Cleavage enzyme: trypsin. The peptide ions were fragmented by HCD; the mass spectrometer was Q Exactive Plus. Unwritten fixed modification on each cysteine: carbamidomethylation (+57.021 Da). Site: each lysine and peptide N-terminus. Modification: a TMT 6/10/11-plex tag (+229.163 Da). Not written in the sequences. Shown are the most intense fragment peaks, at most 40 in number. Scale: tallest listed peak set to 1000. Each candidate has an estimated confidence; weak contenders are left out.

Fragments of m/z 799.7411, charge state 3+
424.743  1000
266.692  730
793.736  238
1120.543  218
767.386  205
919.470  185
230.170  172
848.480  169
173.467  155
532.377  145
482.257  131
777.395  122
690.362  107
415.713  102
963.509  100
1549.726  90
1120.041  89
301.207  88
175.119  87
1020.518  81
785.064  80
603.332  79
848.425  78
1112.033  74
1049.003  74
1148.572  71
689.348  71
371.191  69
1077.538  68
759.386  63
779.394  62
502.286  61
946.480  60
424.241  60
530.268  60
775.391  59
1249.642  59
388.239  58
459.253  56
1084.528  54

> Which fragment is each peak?
* 175.119 = y1
* 532.377 = y2
* 266.692 = y2 2+
* 848.480 = y6
* 424.743 = y6 2+
* 963.509 = y7
* 482.257 = y7 2+
* 1249.642 = y10
* 689.348 = y12 2+
* 775.391 = y14 2+
* 1049.003 = y20 2+
* 301.207 = b1
* 388.239 = b2
* 502.286 = b3
* 603.332 = b4
* 690.362 = b5
* 777.395 = b6
* 848.425 = b7
* 919.470 = b8
* 1020.518 = b9
* 1077.538 = b10
* 1148.572 = b11
* 1549.726 = b15
* 946.480 = y7-NH3
* 759.386 = b6-H2O
* 793.736 = prec-H2O 3+
* 230.170 = intact tag

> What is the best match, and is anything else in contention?
ASNTSSAATGAGTQN[Deamidated]GGSDKR
Assignment confidence: confident, 99%

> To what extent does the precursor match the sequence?
Using the theoretical m/z of 799.7384, one obtains an error of +3.4 ppm.

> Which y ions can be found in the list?
y1, y2, y6, y7, y10, y12, y14 and y20.